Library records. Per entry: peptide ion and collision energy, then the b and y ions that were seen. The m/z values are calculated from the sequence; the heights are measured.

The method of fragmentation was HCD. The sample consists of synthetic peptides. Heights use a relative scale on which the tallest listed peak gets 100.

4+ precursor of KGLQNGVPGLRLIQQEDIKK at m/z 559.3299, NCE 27
147.113 (1) y1 / 194.650 (1) y3++ / 252.163 (1) y4++ / 271.158 (3) b5++ / 275.208 (1) y2 / 299.208 (1) b3 /
299.669 (19) b6++ / 316.684 (1) y5++ / 349.203 (3) b7++ / 380.714 (1) y6++ / 388.292 (2) y3 / 427.266 (1) b4 /
444.743 (1) y7++ / 503.319 (2) y4 / 513.307 (44) y13+++ / 541.309 (2) b5 / 546.330 (1) y14+++ / 598.331 (39) b6 /
617.375 (1) b12++ / 632.361 (2) y5 / 635.878 (1) y10++ / 646.037 (1) y17+++ / 673.917 (1) b13++ / 692.420 (1) y11++ /
697.399 (14) b7 / 702.739 (1) y19+++ / 720.930 (4) y12++ / 737.946 (2) b14++ / 769.457 (100) y13++ / 801.976 (1) b15++ /
818.991 (1) y14++ / 847.502 (1) y15++ / 888.479 (1) y7 / 904.523 (1) y16++ / 924.010 (1) b17++ / 980.552 (1) b18++

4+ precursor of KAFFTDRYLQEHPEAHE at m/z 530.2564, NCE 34
148.060 (100) y1 / 200.139 (10) b2 / 285.119 (41) y2 / 291.630 (51) y5++ / 347.208 (3) b3 / 356.156 (26) y3 /
360.159 (13) y6++ / 424.680 (2) y7++ / 433.730 (2) b7++ / 470.225 (7) y11+++ / 485.199 (8) y4 / 512.925 (6) b12+++ /
542.250 (6) y13+++ / 571.803 (4) b9++ / 582.252 (80) y5 / 588.290 (9) b14+++ / 591.273 (19) y14+++ / 611.969 (4) b15+++ /
635.833 (9) b10++ / 640.295 (44) y15+++ / 663.974 (49) y16+++ / 700.354 (12) b11++ / 704.834 (11) y11++ / 710.351 (2) b6 /
719.311 (6) y6 / 762.347 (3) y12++ / 768.883 (6) b12++ / 812.871 (18) y13++ / 848.353 (2) y7 / 886.405 (20) y14++ /
1142.599 (2) b9

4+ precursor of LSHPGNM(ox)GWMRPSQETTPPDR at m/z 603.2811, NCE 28
175.119 (13) y1 / 201.123 (5) b2 / 242.629 (40) y4++ / 293.153 (7) y5++ / 338.182 (18) b3 / 377.171 (9) b7++ /
387.199 (14) y3 / 405.682 (5) b8++ / 484.251 (100) y4 / 498.721 (6) b9++ / 585.299 (34) y5 / 606.299 (5) b6 /
686.347 (18) y6 / 691.647 (4) y18+++ / 707.841 (21) y12++ / 734.335 (6) b13++ / 766.344 (6) y20+++ / 798.364 (21) b14++ /
800.880 (7) y13++ / 810.356 (6) b8 / 815.389 (6) y7 / 829.391 (12) y14++ / 862.885 (23) b15++ / 913.409 (9) b16++ /
963.933 (11) b17++

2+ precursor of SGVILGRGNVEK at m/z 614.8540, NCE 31
145.061 (5) b2 / 147.113 (49) y1 / 244.129 (100) b3 / 276.155 (31) y2 / 357.213 (43) b4 / 375.224 (5) y3 /
380.209 (3) y7++ / 427.746 (6) b9++ / 436.751 (15) y8++ / 470.297 (8) b5 / 477.280 (4) b10++ / 493.293 (59) y9++ /
542.827 (19) y10++ / 546.288 (7) y5 / 571.338 (14) y11++ / 683.420 (9) b7 / 702.389 (6) y6 / 759.411 (77) y7 /
854.484 (38) b9 / 872.495 (93) y8 / 953.553 (48) b10 / 985.579 (60) y9 / 1082.595 (73) b11

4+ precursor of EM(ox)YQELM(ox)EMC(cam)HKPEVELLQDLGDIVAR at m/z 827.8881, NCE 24
175.119 (6) y1 / 246.156 (5) y2 / 277.085 (10) b2 / 345.224 (14) y3 / 372.224 (4) y7++ / 458.309 (13) y4 /
493.767 (7) y9++ / 550.309 (2) y10++ / 573.336 (17) y5 / 630.357 (100) y6 / 699.619 (2) b16+++ / 737.314 (4) b17+++ /
743.441 (24) y7 / 775.009 (6) b18+++ / 817.695 (5) b19+++ / 856.037 (10) b20+++ / 858.468 (48) y8 / 871.434 (3) y22+++ /
914.448 (2) y23+++ / 951.081 (2) b23+++ / 986.527 (32) y9 / 1011.489 (7) y25+++ / 1046.546 (3) y18++ / 1048.925 (3) b16++ /
1099.611 (5) y10 / 1162.009 (9) b18++ / 1226.039 (2) b19++ / 1283.552 (8) b20++

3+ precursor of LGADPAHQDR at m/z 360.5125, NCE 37
171.113 (14) b2 / 175.119 (85) y1 / 278.135 (90) y4++ / 290.146 (17) y2 / 313.654 (29) y5++ / 362.180 (55) y6++ /
418.204 (76) y3 / 419.694 (4) y7++ / 555.263 (100) y4 / 626.300 (85) y5 / 723.353 (78) y6 / 838.380 (6) y7

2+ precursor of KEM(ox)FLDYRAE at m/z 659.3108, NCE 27
148.060 (3) y1 / 219.098 (3) y2 / 258.145 (6) b2 / 375.199 (4) y3 / 405.180 (6) b3 / 530.742 (3) y8++ /
538.262 (100) y4 / 550.266 (9) b8++ / 552.249 (4) b4 / 585.784 (8) b9++ / 653.289 (21) y5 / 665.333 (4) b5 /
766.373 (17) y6 / 780.360 (44) b6 / 913.441 (19) y7 / 943.423 (1) b7 / 1060.477 (19) y8 / 1189.519 (20) y9

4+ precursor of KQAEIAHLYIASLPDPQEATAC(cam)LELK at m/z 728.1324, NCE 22
147.113 (4) y1 / 260.197 (5) y2 / 389.239 (1) y3 / 502.324 (2) y4 / 517.763 (2) y9++ / 527.788 (1) b9++ /
583.317 (8) b16+++ / 584.330 (4) b10++ / 619.848 (10) b11++ / 626.004 (12) b17+++ / 630.319 (66) y11++ / 662.354 (12) y5 /
663.364 (18) b12++ / 669.018 (30) b18+++ / 692.697 (12) b19+++ / 719.906 (49) b13++ / 726.379 (7) b20+++ / 733.391 (15) y6 /
736.359 (16) y13++ / 768.433 (3) b14++ / 825.946 (100) b15++ / 834.439 (26) y7 / 874.473 (4) b16++ / 905.476 (27) y8 /
938.502 (11) b17++ / 1003.023 (4) b18++ / 1034.519 (20) y9 / 1038.542 (2) b19++ / 1162.577 (2) y10 / 1259.630 (2) y11

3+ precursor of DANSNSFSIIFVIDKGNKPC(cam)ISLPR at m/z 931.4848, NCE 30
175.119 (46) y1 / 187.071 (65) b2 / 272.172 (24) y2 / 301.114 (51) b3 / 388.146 (32) b4 / 472.288 (25) y4 /
635.358 (44) y11++ / 692.872 (21) y12++ / 749.414 (16) y13++ / 798.948 (31) y14++ / 842.455 (100) y7 / 872.482 (62) y15++ /
929.024 (49) y16++ / 1029.082 (64) y18++ / 1102.617 (47) y19++ / 1141.615 (30) y10 / 1203.154 (32) y21++ / 1246.670 (27) y22++ /
1269.710 (34) y11 / 1384.737 (23) y12 / 1497.821 (24) y13

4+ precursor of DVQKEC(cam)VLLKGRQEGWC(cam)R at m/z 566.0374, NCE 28
175.119 (34) y1 / 215.103 (28) b2 / 343.161 (14) b3 / 430.203 (7) b7++ / 468.251 (21) y11+++ / 524.741 (50) y8++ /
543.287 (18) b9++ / 588.788 (72) y9++ / 597.631 (41) y14+++ / 640.329 (89) y15+++ / 645.330 (100) y10++ / 683.016 (79) y16+++ /
701.872 (55) y11++ / 751.406 (12) y12++ / 760.329 (12) b6 / 831.422 (11) y13++ / 859.398 (16) b7 / 895.943 (15) y14++

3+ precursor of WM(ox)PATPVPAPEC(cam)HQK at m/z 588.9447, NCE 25
147.113 (1) y1 / 334.122 (37) b2 / 351.155 (3) y5++ / 399.682 (33) y6++ / 435.200 (2) y7++ / 483.727 (90) y8++ /
502.212 (2) b4 / 533.261 (2) y9++ / 572.261 (3) y4 / 581.787 (13) y10++ / 603.260 (28) b5 / 632.311 (8) y11++ /
667.830 (2) y12++ / 700.312 (6) b6 / 701.304 (2) y5 / 716.356 (100) y13++ / 789.874 (19) y14++ / 798.356 (45) y6 /
799.381 (32) b7 / 869.393 (6) y7 / 966.446 (72) y8 / 1065.515 (2) y9 / 1162.567 (8) y10